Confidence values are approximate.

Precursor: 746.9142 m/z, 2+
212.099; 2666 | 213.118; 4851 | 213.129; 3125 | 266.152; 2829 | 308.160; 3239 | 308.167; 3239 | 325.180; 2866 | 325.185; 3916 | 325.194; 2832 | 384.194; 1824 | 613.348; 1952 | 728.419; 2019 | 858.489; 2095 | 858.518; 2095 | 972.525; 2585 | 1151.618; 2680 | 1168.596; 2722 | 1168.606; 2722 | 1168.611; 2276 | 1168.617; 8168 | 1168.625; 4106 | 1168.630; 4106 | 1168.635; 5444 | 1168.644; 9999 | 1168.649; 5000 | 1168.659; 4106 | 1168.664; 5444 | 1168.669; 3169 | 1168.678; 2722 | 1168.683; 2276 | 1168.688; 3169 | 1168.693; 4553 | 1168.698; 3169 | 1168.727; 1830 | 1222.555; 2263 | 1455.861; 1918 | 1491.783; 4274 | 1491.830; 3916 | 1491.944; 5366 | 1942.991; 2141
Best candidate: NPLPVNSGQAQRVL
Posterior probability: 0.90
Runners-up: nothing close
Modifications: none | Calculated mass: 1491.8158 Da | Error: -1.3 ppm | Explained intensity: 19% | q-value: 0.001 | Organism: Homo sapiens | Observed mass: 1491.814 Da | Order taken from the database: N1-P2, P4-V5, S7-L14
Peak annotations: 212.10 = b2 | 308.16 = b3-NH3 | 325.19 = b3 | 858.49 = y8 | 972.53 = y9 | 1151.62 = y11-NH3 | 1168.64 = y11

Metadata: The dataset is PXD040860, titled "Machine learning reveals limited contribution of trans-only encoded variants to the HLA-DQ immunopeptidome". Organism of origin: Homo sapiens. HLA-DQ-bound peptides were purified with an HLA-DQ-specific antibody from 16 HLA-homozygous B lymphoblastoid cell lines covering 14 frequent HLA-DQ molecules. The data were used to train and evaluate a peptide presentation predictor and to test whether trans-only HLA-DQ alpha/beta variants contribute to the HLA-DQ immunopeptidome. Each cell line's eluate was fractionated by reversed-phase HPLC, and each fraction was run separately. Experimental condition: run type: fraction series; strain: IHW09043; material: HLA-homozygous B lymphoblastoid cells; medium: RPMI with 15% fetal bovine serum and sodium pyruvate; extract: HLA-DQ-bound peptides (SPVL3 antibody affinity eluate); fraction: RP-HPLC fraction 20. The samples were not digested with a protease. Acquisition was done on TripleTOF 5600.